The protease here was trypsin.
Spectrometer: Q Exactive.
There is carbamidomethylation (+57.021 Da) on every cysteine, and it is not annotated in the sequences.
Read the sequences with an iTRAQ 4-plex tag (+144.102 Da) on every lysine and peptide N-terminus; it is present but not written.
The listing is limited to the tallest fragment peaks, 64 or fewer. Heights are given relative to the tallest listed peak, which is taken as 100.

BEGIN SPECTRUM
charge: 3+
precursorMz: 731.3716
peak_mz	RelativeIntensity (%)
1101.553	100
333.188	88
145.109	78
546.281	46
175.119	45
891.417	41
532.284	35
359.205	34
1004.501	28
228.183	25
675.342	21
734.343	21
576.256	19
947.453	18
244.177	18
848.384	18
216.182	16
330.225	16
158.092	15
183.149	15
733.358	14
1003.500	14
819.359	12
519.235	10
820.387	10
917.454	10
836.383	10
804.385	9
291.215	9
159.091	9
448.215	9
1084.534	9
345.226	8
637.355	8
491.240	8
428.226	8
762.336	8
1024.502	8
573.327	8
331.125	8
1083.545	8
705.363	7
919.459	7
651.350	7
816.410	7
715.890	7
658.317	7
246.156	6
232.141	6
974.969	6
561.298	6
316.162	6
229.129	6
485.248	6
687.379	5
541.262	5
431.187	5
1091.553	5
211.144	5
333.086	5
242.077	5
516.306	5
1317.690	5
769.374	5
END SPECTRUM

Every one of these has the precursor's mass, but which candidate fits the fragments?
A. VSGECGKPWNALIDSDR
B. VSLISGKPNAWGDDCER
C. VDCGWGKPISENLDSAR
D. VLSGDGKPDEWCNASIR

C: VDCGWGKPISENLDSAR.

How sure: 99%
Ions assigned: 145.109 -> intact tag; 158.092 -> y1-NH3+; 159.091 -> Imm-W; 175.119 -> y1+; 183.149 -> PI-CO internal; 211.144 -> PI internal; 216.182 -> a1+; 229.129 -> y2-NH3+; 244.177 -> b1+; 246.156 -> y2+; 316.162 -> y3-NH3+; 330.225 -> GK internal; 331.125 -> SEN internal; 333.086 -> DCG internal; 333.188 -> y3+; 359.205 -> b2+; 431.187 -> y4-NH3+; 448.215 -> y4+; 491.240 -> a3+; 516.306 -> WGK internal; 519.235 -> b3+; 541.262 -> PISEN internal; 546.281 -> b7++; 561.298 -> y5+; 573.327 -> GWGK internal; 576.256 -> b4+; 651.350 -> b9++; 658.317 -> y6-NH3+; 675.342 -> y6+; 687.379 -> y11++; 715.890 -> y12++; 734.343 -> a5+; 762.336 -> b5+; 804.385 -> y7+; 816.410 -> b12++; 819.359 -> b6+; 891.417 -> y8+; 917.454 -> y15++; 974.969 -> y16++; 1004.501 -> y9+; 1083.545 -> y10-H2O+; 1084.534 -> y10-NH3+; 1091.553 -> b7+; 1101.553 -> y10+